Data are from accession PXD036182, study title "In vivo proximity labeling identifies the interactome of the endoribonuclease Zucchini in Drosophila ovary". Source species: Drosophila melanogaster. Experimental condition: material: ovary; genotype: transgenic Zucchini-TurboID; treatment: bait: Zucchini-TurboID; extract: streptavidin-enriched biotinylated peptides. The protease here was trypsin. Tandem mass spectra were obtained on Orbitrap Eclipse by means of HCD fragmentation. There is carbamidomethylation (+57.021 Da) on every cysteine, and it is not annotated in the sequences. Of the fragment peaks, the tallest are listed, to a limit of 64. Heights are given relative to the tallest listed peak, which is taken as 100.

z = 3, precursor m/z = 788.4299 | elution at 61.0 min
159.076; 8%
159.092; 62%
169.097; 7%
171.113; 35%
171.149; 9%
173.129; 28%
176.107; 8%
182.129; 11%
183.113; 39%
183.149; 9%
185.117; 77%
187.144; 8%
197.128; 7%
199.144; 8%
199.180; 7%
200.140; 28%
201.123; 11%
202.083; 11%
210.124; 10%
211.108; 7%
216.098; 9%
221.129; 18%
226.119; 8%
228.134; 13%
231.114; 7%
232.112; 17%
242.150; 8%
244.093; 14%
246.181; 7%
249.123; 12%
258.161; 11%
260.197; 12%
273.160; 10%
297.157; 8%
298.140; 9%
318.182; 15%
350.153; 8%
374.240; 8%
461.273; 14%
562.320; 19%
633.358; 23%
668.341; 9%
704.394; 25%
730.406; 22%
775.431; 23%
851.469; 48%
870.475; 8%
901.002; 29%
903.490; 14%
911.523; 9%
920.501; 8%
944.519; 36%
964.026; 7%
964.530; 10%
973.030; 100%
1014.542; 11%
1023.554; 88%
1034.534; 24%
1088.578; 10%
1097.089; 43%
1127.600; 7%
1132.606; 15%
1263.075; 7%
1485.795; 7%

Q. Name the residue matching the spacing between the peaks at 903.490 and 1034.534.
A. Measured gap 131.044 versus residue mass 131.040: a match to methionine (M).

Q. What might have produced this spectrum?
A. VAFTGSVEIGRIVMQAAATSNLK, 99%

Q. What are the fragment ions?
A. 973.030 = y19++, 1023.554 = y20++, 851.469 = y16++, 1097.089 = y21++, 944.519 = y18++, 171.113 = b2, 901.002 = y17++, 200.140 = internal NL-CO, 704.394 = y7, 1034.534 = y10, 775.431 = y8, 633.358 = y6, 730.406 = y14++, 562.320 = y5, 221.129 = internal FT-CO, 318.182 = b3, 1132.606 = y22++, 461.273 = y4, 903.490 = y9, 228.134 = internal NL, 260.197 = y2, 249.123 = internal FT, 202.083 = internal SN, 1014.542 = y20-H2O++, 1088.578 = y21-NH3++, 964.530 = y19-H2O++ 13C, 374.240 = y3, 159.076 = internal TG, 964.026 = y19-H2O++, 231.114 = internal FT-H2O

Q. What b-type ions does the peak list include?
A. b2 and b3.

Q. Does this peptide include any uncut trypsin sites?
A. 1 missed: after R11.

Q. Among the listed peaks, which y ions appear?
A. y2, y3, y4, y5, y6, y7, y8, y9, y10, y14, y16, y17, y18, y19, y20, y21 and y22.